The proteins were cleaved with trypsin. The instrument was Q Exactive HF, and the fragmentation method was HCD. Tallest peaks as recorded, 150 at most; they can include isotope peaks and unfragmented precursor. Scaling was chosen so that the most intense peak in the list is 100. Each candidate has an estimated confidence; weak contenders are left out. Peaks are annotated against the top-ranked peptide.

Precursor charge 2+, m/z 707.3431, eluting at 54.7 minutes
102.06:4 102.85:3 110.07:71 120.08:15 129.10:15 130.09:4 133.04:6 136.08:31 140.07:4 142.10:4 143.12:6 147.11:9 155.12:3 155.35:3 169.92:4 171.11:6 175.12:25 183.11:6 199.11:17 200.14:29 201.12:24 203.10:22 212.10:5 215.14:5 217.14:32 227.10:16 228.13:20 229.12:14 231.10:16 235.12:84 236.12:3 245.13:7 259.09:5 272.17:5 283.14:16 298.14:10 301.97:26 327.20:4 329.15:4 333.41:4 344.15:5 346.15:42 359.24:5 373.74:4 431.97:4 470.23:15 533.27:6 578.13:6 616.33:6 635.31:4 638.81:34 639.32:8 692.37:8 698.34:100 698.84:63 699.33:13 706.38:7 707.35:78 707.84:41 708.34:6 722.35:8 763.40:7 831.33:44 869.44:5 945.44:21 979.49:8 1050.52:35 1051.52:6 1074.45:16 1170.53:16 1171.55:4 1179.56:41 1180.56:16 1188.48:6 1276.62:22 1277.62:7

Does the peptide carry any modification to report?
No, none to report.

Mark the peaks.
175.12 [y1 +R]; 359.24 [y3 +AL]; 692.37 [y6 +GFE]; 763.40 [y7 +A]; 979.49 [y9 +SE]; 1050.52 [y10 +A]; 1179.56 [y11 +E]; 1276.62 [y12 +P]; 638.81 [y12++]; 235.12 [b2 +HP]; 346.15 [b3-H2O]; 698.34 [precursor-H2O++]; 707.35 [precursor++]; 199.11 [internal-PE-CO]; 227.10 [internal-PE]; 298.14 [internal-PEA]; 102.06 [imm. E]; 110.07 [imm. H]; 120.08 [imm. F]; 236.12 [b2 13C]; 639.32 [y12++ 13C]; 698.84 [precursor-H2O++ 13C]; 707.84 [precursor++ 13C]; 708.34 [precursor++ 13C2]; 1051.52 [y10 13C]; 1180.56 [y11 13C]; 1277.62 [y12 13C]

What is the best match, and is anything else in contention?
HPEASEAGFEALR
Assignment confidence: confident, 99%
Other candidates: none

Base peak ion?
The ion precursor-H2O++ accounts for m/z 698.34: the whole peptide after loss of water.

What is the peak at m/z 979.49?
The signal at m/z 979.49 corresponds to y9, namely the last 9 residues (SEAGFEALR), charge 1+.

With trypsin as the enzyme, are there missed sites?
There are none.